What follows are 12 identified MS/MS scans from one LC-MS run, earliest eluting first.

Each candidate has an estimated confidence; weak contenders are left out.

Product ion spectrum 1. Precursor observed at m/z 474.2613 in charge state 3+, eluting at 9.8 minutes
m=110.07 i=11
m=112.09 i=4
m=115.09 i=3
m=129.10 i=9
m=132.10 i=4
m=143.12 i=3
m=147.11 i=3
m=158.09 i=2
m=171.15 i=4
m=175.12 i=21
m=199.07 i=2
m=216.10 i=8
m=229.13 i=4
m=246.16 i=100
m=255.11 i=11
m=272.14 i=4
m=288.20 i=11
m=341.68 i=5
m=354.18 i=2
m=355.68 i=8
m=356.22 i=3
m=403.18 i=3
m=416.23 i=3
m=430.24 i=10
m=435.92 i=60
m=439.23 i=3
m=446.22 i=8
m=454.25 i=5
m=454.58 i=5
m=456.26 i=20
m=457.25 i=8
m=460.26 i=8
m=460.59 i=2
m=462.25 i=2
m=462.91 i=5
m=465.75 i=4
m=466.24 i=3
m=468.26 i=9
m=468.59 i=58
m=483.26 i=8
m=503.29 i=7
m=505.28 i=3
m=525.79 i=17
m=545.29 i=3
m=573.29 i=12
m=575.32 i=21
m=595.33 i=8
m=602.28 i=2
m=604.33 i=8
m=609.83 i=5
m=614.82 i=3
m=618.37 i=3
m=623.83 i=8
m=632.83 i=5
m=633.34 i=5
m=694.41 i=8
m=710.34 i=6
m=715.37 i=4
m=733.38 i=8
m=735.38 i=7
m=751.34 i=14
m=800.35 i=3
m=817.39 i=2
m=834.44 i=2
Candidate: DRVMAHVRPPSR - 0.99
Peaks accounted for: Imm-H (110.07) | Imm-R-NH3 (112.09) | y1-NH3 (158.09) | y1 (175.12) | b2-NH3 (255.11) | b2 (272.14) | b3-NH3 (354.18) | b6 2+ (355.68) | y6 2+ (356.22) | y7-NH3 2+ (416.23) | y11 3+ (435.92) | y4-NH3 (439.23) | y4 (456.26) | precursor-H2O 3+ (468.26) | precursor-NH3 3+ (468.59) | b8 2+ (483.26) | y9 2+ (525.79) | a5 (545.29) | b5 (573.29) | y10 2+ (575.32) | y5-NH3 (595.33) | b11-H2O 2+ (614.82) | b11 2+ (623.83) | y6-NH3 (694.41) | b6 (710.34)

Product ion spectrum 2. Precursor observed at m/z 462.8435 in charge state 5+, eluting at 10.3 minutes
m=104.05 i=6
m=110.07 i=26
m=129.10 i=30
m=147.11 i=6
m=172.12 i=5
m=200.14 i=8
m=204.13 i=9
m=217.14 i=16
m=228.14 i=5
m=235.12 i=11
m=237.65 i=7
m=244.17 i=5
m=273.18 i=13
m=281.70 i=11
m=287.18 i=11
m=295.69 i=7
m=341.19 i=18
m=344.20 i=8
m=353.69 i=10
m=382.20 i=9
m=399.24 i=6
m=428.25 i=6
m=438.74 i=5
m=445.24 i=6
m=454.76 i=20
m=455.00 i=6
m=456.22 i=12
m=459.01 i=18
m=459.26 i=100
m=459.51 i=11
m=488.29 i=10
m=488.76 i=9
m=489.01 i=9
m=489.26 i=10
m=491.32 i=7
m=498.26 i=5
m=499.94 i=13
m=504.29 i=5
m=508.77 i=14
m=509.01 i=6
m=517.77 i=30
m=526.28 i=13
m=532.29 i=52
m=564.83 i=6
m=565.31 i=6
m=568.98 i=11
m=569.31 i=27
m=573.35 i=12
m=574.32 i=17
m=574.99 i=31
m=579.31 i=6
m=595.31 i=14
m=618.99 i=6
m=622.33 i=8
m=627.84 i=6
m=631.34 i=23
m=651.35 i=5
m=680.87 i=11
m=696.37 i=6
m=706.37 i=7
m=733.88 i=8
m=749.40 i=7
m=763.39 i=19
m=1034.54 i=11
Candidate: MINPAGPTHGHEIRPSDGKAPK - 0.90
Peaks accounted for: Imm-M (104.05) | Imm-H (110.07) | y1-H2O (129.10) | y1 (147.11) | a2 (217.14) | y2 (244.17) | y17 3+ (595.31) | y18 3+ (618.99) | y19 3+ (651.35) | y13 2+ (696.37)
Looks chimeric with: KKPHVNIGTIGHIDHGK (4+), giving y2 (204.13) | y3 (341.19) | y4 (456.22) | y5 (569.31) | y6 (706.37) | y7 (763.39) | y10 (1034.54)

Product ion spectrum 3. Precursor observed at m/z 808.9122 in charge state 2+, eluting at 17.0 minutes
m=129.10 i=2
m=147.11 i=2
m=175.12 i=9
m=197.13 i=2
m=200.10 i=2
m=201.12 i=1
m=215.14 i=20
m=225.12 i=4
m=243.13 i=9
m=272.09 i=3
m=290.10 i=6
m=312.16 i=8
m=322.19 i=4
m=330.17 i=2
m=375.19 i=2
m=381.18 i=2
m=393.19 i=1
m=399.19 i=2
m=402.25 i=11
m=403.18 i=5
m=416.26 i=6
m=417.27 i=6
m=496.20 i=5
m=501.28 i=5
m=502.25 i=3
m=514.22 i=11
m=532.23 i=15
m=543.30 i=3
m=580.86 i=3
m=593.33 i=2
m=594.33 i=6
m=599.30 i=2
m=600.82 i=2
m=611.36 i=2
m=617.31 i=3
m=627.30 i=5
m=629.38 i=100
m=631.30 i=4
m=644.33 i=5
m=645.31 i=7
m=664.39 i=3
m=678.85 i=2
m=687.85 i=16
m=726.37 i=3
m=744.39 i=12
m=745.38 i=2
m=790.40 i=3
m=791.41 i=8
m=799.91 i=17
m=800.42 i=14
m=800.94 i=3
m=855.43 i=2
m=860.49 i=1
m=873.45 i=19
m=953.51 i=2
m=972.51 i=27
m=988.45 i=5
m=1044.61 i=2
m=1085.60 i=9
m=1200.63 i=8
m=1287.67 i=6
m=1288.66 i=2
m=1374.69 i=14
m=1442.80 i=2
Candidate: EISSDIVEDPRTGAK - 0.99
Peaks accounted for: y1-H2O (129.10) | y1 (147.11) | y2-NH3 (201.12) | a2 (215.14) | b2-H2O (225.12) | b2 (243.13) | int. SSD-H2O (272.09) | int. SSD (290.10) | b3-H2O (312.16) | b3 (330.17) | b4-H2O (399.19) | int. ISSD (403.18) | b5-H2O (514.22) | b5 (532.23) | y10 2+ (543.30) | y11 2+ (600.82) | y6-H2O (611.36) | a6 (617.31) | b6-H2O (627.30) | y6 (629.38) | y12 2+ (644.33) | b6 (645.31) | y13-H2O 2+ (678.85) | y13 2+ (687.85) | b7-H2O (726.37) | precursor-H2O 2+ (799.91) | y8 (873.45) | y9 (972.51) | b9 (988.45) | y10 (1085.60) | y11 (1200.63) | y12 (1287.67) | y13 (1374.69)

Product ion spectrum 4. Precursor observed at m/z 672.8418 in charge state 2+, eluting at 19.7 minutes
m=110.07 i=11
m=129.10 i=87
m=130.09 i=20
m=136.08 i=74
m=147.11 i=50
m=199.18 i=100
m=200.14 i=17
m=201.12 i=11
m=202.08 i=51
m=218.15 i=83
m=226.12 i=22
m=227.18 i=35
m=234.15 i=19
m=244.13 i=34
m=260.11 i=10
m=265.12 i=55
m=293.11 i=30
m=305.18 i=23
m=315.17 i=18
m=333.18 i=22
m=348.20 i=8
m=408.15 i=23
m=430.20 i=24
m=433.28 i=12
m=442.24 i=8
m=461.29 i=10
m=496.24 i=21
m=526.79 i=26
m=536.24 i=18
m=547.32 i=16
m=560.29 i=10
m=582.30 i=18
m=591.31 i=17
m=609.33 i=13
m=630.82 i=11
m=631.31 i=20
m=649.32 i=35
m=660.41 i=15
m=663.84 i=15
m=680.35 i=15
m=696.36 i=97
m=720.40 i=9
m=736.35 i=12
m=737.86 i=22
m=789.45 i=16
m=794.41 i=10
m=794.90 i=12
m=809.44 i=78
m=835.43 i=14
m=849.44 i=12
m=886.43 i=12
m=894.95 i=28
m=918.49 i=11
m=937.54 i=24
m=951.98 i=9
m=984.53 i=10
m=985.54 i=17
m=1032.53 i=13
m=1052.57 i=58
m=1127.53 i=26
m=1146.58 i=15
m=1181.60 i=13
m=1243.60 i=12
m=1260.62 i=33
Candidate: YEDKISLYDAK - 0.99
Peaks accounted for: y1-H2O (129.10) | y1-NH3 (130.09) | Imm-Y (136.08) | y1 (147.11) | y2-H2O (200.14) | y2-NH3 (201.12) | y2 (218.15) | int. DK (244.13) | a2 (265.12) | b2 (293.11) | y3-H2O (315.17) | y3 (333.18) | b3 (408.15) | y4 (496.24) | y9 2+ (526.79) | b4 (536.24) | y10-H2O 2+ (582.30) | y10 2+ (591.31) | y5 (609.33) | b5-H2O (631.31) | b5 (649.32) | precursor-H2O 2+ (663.84) | y6 (696.36) | b6 (736.35) | y7 (809.44) | b7 (849.44) | y8 (937.54) | y9 (1052.57) | b9 (1127.53) | y10 (1181.60)
Looks chimeric with: ILSNIDVNNNEELNKASK (3+), giving b2 (227.18) | y2 (234.15) | y3 (305.18) | y4 (433.28) | y5 (547.32) | y6 (660.41) | y7 (789.45) | y8 (918.49) | y9 (1032.53) | y10 (1146.58) | y11 (1260.62)

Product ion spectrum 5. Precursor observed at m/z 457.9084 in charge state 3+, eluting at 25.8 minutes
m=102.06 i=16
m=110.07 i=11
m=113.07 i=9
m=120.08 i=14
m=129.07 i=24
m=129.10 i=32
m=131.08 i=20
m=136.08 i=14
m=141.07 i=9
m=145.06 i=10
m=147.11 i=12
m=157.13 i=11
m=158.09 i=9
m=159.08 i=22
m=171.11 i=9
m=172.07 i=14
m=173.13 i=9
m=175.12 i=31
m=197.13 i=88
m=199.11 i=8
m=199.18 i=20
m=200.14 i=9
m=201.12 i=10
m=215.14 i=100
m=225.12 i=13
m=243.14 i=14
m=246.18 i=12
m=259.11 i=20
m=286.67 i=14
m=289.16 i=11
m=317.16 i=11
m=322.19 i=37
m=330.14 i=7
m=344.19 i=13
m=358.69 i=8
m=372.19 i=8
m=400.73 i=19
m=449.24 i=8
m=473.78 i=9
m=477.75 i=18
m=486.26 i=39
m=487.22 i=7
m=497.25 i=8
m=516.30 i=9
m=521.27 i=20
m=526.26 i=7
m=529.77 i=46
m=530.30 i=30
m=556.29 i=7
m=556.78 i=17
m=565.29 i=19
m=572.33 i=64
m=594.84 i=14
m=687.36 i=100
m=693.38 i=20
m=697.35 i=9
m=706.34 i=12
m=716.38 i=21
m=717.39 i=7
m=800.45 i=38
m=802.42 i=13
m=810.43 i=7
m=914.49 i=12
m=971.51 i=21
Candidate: EIASGNLDIHFR - 0.99
Peaks accounted for: a1 (102.06) | Imm-H (110.07) | Imm-F (120.08) | int. AS-CO (131.08) | int. AS-H2O (141.07) | int. SG (145.06) | y1-NH3 (158.09) | int. AS (159.08) | int. GN (172.07) | y1 (175.12) | a2 (215.14) | b2-H2O (225.12) | b2 (243.14) | int. SGN (259.11) | y4 2+ (286.67) | y2 (322.19) | int. ASGN (330.14) | y5 2+ (344.19) | int. SGNL (372.19) | y6 2+ (400.73) | y7-NH3 2+ (449.24) | y8-NH3 2+ (477.75) | y8 2+ (486.26) | y9-NH3 2+ (521.27) | y9 2+ (529.77) | y10-H2O 2+ (556.29) | y10-NH3 2+ (556.78) | y10 2+ (565.29) | y4 (572.33) | y5 (687.36) | y6 (800.45) | y7 (914.49) | y8 (971.51)

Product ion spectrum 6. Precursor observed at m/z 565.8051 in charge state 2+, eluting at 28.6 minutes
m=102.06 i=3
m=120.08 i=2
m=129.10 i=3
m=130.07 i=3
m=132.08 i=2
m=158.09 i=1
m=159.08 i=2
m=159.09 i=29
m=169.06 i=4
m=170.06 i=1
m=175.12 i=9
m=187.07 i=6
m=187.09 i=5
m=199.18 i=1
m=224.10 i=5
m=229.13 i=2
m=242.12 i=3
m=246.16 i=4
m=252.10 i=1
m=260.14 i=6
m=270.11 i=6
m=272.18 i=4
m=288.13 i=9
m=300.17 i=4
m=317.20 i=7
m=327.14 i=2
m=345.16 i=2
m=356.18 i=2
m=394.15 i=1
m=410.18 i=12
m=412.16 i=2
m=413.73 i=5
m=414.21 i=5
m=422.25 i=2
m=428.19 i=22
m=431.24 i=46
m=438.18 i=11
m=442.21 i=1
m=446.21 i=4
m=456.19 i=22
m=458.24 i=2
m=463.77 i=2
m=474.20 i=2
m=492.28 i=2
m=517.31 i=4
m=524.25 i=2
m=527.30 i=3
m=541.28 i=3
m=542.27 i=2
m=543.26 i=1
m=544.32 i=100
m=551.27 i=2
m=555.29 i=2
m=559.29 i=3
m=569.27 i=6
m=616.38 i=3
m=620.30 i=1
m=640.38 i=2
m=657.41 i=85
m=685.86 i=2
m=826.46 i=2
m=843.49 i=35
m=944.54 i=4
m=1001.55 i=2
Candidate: EGTWLINAAR - 0.99
Peaks accounted for: a1 (102.06) | y1-NH3 (158.09) | a2 (159.08) | Imm-W (159.09) | b2-H2O (169.06) | y1 (175.12) | b2 (187.07) | y2-NH3 (229.13) | y2 (246.16) | b3-H2O (270.11) | y3-NH3 (300.17) | y3 (317.20) | int. GTW-H2O (327.14) | int. GTW (345.16) | y7-NH3 2+ (413.73) | y4-NH3 (414.21) | y7 2+ (422.25) | y4 (431.24) | a4 (446.21) | b4-H2O (456.19) | int. GTWL (458.24) | y8-H2O 2+ (463.77) | b4 (474.20) | y9-H2O 2+ (492.28) | y5-NH3 (527.30) | y5 (544.32) | b5-H2O (569.27) | y6-NH3 (640.38) | y6 (657.41) | y7-NH3 (826.46) | y7 (843.49) | y8 (944.54) | y9 (1001.55)

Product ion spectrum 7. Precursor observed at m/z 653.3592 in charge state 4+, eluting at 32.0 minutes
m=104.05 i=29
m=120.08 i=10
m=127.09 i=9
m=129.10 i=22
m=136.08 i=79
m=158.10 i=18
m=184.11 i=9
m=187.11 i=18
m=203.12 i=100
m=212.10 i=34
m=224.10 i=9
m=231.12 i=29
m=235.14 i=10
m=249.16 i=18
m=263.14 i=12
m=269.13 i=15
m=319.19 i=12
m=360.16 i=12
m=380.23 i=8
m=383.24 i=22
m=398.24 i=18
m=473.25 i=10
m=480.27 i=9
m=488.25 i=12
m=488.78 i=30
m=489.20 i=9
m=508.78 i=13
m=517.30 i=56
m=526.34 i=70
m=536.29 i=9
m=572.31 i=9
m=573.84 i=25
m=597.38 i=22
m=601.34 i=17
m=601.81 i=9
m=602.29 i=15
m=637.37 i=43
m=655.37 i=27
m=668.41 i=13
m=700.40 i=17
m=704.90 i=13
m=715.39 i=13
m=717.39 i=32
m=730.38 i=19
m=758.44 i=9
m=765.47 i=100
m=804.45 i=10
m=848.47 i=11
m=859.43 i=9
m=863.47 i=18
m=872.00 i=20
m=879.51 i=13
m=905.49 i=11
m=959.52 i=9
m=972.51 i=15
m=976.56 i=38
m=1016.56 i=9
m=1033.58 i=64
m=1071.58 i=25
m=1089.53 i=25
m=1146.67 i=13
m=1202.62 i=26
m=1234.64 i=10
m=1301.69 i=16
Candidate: MVEEIKPDFIVYIGPNPAAPGPKK - 0.99
Peaks accounted for: Imm-M (104.05) | Imm-F (120.08) | y1-H2O (129.10) | Imm-Y (136.08) | int. PN-CO (184.11) | a2 (203.12) | int. PN (212.10) | b2 (231.12) | int. VY-CO (235.14) | int. VY (263.14) | int. GPN (269.13) | b3 (360.16) | int. PGPK (380.23) | y8 2+ (383.24) | y10-NH3 2+ (480.27) | int. KPDF (488.25) | y10 2+ (488.78) | b4 (489.20) | y11-NH3 2+ (508.78) | y11 2+ (517.30) | y5 (526.34) | int. PDFIV (572.31) | y12 2+ (573.84) | y6 (597.38) | b10 2+ (601.81) | b5 (602.29) | y13 2+ (655.37) | y7 (668.41) | y14 2+ (704.90) | b6 (730.38) | y8 (765.47) | y9 (879.51) | y10 (976.56) | y11-NH3 (1016.56) | y11 (1033.58) | b9 (1089.53) | y12 (1146.67) | b10 (1202.62) | b11 (1301.69)

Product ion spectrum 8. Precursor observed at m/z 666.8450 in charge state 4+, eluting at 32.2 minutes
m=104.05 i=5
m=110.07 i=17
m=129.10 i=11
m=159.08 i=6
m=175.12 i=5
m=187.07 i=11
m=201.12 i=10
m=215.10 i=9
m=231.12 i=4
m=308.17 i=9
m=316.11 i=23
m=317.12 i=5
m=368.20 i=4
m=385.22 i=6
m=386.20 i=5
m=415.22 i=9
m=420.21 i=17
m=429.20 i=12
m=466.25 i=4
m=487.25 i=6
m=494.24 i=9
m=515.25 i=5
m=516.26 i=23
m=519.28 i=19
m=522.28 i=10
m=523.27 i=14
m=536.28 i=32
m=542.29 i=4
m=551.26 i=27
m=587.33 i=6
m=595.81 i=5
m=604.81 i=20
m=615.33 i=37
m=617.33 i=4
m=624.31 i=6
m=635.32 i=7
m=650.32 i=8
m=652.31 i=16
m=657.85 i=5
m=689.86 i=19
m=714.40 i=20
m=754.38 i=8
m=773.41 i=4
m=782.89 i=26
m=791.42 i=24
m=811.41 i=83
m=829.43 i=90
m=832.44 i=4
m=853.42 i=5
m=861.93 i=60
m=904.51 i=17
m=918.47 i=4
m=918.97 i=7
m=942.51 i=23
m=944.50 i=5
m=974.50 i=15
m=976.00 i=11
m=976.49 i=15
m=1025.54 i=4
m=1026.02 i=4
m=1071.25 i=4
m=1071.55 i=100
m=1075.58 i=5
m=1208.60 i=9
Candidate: KAGQMVVDITGGEGIHPPNLMVGGMR - 0.99
Peaks accounted for: Imm-M (104.05) | Imm-H (110.07) | int. TG (159.08) | y1 (175.12) | int. GE (187.07) | int. VD (215.10) | int. MV (231.12) | b6 2+ (308.17) | b4-NH3 (368.20) | b4 (385.22) | b8 2+ (415.22) | y4 (420.21) | b5 (516.26) | y5 (519.28) | b10 2+ (522.28) | y10 2+ (536.28) | b11-NH3 2+ (542.29) | a6 (587.33) | y11 2+ (604.81) | b6 (615.33) | y6 (650.32) | y13 2+ (689.86) | b7 (714.40) | y14 2+ (754.38) | y15 2+ (782.89) | y16 2+ (811.41) | b8 (829.43) | y17-NH3 2+ (853.42) | y17 2+ (861.93) | y18 2+ (918.47) | y18 2+ isotope (918.97) | b9 (942.51) | y9 (974.50) | y10 (1071.55) | y11 (1208.60)

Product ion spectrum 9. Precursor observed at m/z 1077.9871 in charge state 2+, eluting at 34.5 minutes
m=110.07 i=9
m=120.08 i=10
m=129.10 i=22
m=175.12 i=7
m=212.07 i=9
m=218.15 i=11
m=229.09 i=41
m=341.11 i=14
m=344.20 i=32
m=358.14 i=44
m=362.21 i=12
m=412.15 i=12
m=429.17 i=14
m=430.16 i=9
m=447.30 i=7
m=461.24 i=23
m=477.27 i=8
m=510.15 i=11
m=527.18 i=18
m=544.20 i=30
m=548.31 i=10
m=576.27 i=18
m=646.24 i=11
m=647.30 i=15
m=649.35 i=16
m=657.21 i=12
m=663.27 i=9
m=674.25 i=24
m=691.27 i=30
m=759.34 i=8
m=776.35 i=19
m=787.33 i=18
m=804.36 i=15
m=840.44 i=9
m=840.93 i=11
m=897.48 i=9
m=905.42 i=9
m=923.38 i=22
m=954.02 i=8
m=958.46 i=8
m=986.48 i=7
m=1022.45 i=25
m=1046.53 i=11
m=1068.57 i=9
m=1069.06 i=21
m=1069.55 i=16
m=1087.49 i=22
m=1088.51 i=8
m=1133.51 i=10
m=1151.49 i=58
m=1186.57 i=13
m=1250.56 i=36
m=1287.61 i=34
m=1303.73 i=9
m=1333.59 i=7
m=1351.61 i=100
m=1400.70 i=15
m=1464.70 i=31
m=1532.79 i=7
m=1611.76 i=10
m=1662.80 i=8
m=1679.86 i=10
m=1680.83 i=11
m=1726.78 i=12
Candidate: NNEADFITVEVM(+15.99)EADGGEKA - 0.99
Peaks accounted for: Imm-F (120.08) | b2-NH3 (212.07) | y2 (218.15) | b2 (229.09) | b3-NH3 (341.11) | int. FIT-H2O (344.20) | b3 (358.14) | int. FIT (362.21) | b4-NH3 (412.15) | b4 (429.17) | int. NEAD (430.16) | y5 (461.24) | b5-NH3 (527.18) | b5 (544.20) | y6 (576.27) | y7 (647.30) | b6-NH3 (674.25) | b6 (691.27) | y8 (776.35) | b7-NH3 (787.33) | b7 (804.36) | y9 (923.38) | y10-CH4SO (958.46) | y10 (1022.45) | y11-CH4SO (1087.49) | b10 (1133.51) | y11 (1151.49) | y12-CH4SO (1186.57) | y12 (1250.56) | y13-CH4SO (1287.61) | y13-H2O (1333.59) | y13 (1351.61) | y14-CH4SO (1400.70) | y14 (1464.70) | y15 (1611.76) | y16-CH4SO (1662.80) | y16 (1726.78)

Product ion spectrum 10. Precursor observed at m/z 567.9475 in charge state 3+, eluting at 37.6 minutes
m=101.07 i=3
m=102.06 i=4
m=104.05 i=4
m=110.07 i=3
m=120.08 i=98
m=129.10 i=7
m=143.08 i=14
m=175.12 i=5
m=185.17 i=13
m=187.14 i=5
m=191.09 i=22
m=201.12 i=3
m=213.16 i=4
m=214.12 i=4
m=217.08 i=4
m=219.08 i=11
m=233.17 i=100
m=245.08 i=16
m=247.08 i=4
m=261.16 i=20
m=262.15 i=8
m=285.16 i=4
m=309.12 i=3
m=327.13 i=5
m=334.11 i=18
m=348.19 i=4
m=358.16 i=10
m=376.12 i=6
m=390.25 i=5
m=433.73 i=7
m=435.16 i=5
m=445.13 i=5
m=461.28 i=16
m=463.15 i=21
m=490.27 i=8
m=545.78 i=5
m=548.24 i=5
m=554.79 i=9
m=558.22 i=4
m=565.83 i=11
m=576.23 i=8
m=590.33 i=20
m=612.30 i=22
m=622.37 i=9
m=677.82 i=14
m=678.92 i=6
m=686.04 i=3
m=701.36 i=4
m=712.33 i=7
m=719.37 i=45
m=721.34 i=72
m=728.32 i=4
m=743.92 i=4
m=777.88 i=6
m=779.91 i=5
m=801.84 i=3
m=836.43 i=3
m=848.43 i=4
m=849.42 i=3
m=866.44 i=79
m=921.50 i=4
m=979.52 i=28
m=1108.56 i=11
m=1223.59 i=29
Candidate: FISMDELFEEAKSR - 0.99
Peaks accounted for: Imm-E (102.06) | Imm-M (104.05) | Imm-F (120.08) | y1 (175.12) | int. SM-CO (191.09) | int. IS (201.12) | int. DE-CO (217.08) | int. SM (219.08) | a2 (233.17) | int. DE (245.08) | int. MD (247.08) | b2 (261.16) | y2 (262.15) | int. SMD (334.11) | b3 (348.19) | int. DEL (358.16) | int. MDE (376.12) | y3 (390.25) | y7 2+ (433.73) | y4 (461.28) | int. SMDE (463.15) | y8 2+ (490.27) | y9-H2O 2+ (545.78) | y9 2+ (554.79) | y5 (590.33) | y10 2+ (612.30) | y11 2+ (677.82) | y6-H2O (701.36) | b12-NH3 2+ (712.33) | y6 (719.37) | y12 2+ (721.34) | y13 2+ (777.88) | y7-H2O (848.43) | y7-NH3 (849.42) | y7 (866.44) | y8 (979.52) | y9 (1108.56) | y10 (1223.59)

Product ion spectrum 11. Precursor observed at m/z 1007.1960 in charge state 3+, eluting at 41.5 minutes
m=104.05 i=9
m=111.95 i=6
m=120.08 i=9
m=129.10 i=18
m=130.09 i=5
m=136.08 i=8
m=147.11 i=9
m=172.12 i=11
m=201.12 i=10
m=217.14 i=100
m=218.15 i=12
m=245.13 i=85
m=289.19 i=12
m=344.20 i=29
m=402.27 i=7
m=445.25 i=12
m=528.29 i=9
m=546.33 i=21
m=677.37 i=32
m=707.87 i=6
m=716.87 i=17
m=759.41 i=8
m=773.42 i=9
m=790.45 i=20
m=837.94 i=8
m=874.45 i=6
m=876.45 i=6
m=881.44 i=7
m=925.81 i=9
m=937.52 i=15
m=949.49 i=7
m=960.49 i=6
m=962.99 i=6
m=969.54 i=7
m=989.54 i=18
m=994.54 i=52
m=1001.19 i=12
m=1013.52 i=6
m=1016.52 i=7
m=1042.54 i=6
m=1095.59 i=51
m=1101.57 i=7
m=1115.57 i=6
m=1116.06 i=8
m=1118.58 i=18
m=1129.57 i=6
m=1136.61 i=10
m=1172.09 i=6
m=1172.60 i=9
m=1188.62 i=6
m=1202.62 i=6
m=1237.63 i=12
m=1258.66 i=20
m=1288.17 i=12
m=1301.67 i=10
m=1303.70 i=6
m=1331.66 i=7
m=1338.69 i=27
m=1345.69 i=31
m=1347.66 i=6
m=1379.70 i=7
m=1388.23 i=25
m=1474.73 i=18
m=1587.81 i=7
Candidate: MIVTTSDKIEGKEIESYTGFIMGSLAAK - 0.99
Peaks accounted for: Imm-M (104.05) | Imm-F (120.08) | y1-H2O (129.10) | y1-NH3 (130.09) | Imm-Y (136.08) | y1 (147.11) | y2-NH3 (201.12) | a2 (217.14) | y2 (218.15) | b2 (245.13) | y3 (289.19) | b3 (344.20) | y4 (402.27) | b4 (445.25) | b5-H2O (528.29) | y6 (546.33) | y7 (677.37) | b13-H2O 2+ (707.87) | b13 2+ (716.87) | b14 2+ (773.42) | y8 (790.45) | b15 2+ (837.94) | b8 (876.45) | b16 2+ (881.44) | y26 3+ (925.81) | y9 (937.52) | b17 2+ (962.99) | b9 (989.54) | y10 (994.54) | precursor-H2O 3+ (1001.19) | b18 2+ (1013.52) | y11 (1095.59) | b10 (1118.58) | y21 2+ (1136.61) | b21 2+ (1172.09) | b22 2+ (1237.63) | y12 (1258.66) | y24 2+ (1288.17) | b12 (1303.70) | y25 2+ (1338.69) | y13 (1345.69) | y26-NH3 2+ (1379.70) | y26 2+ (1388.23) | y14 (1474.73) | y15 (1587.81)

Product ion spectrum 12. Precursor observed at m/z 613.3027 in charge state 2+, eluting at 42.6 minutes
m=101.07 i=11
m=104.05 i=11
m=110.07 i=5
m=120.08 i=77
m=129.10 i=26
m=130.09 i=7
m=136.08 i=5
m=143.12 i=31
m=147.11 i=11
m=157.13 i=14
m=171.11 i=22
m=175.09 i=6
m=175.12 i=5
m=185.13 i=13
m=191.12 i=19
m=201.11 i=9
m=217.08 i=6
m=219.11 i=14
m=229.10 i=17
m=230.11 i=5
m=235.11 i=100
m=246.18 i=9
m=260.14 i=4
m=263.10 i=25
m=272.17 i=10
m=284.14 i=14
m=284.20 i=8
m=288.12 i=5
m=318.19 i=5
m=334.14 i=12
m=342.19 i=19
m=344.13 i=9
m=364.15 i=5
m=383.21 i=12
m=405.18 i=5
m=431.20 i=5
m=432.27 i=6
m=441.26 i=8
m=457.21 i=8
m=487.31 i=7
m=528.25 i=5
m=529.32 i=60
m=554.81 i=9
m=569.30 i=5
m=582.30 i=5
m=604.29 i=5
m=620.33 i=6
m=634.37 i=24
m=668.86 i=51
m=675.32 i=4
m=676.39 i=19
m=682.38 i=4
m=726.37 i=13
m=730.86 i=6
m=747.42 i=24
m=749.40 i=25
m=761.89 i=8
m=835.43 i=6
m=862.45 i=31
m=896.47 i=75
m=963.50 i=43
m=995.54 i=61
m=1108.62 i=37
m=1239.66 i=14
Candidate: DFTDAFPWVK - 0.99
Peaks accounted for: Imm-F (120.08) | y1-H2O (129.10) | y1-NH3 (130.09) | y1 (147.11) | a2 (235.11) | y2 (246.18) | b2 (263.10) | int. TDA (288.12) | int. DAF (334.14) | b3 (364.15) | int. PWV (383.21) | int. DAFP (431.20) | y3 (432.27) | y4 (529.32) | y5 (676.39) | y6 (747.42) | y7 (862.45) | y8 (963.50)
Looks chimeric with: VAFADPMLVFDFSKPR (3+), giving b2 (171.11) | y1 (175.12) | y2 (272.17) | y5 (634.37) | y6 (749.40) | y7 (896.47) | y8 (995.54) | y9 (1108.62) | y10 (1239.66)

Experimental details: Organisms in this study: Nitratidesulfovibrio vulgaris str. Hildenborough and Methanococcus maripaludis S2. Experimental condition: material: whole cells; medium: CCMA medium, anaerobic, 37 °C; time: stationary phase. Digestion protease: trypsin. Recorded with HCD fragmentation (instrument: Orbitrap Exploris 480).